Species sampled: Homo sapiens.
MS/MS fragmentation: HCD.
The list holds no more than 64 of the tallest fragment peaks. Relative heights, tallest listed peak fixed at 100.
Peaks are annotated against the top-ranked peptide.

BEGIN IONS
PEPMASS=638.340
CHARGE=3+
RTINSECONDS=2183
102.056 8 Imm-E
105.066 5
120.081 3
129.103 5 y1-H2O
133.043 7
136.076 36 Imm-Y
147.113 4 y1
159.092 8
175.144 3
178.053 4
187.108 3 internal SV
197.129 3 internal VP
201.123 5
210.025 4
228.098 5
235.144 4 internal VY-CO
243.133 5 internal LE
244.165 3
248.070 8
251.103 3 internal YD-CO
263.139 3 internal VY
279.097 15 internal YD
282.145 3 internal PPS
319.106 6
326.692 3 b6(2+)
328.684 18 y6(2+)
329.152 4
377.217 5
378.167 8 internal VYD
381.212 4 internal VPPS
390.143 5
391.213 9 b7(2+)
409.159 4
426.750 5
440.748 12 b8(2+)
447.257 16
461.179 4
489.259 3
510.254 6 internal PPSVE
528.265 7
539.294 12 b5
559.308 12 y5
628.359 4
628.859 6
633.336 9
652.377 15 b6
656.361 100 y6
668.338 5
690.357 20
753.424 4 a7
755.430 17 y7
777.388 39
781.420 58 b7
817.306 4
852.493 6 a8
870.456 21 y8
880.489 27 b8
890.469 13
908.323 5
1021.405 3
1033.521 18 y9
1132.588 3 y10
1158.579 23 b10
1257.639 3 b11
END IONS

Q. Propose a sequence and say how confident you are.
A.
1. GRDPLLEVYDVPPSVEK | 99%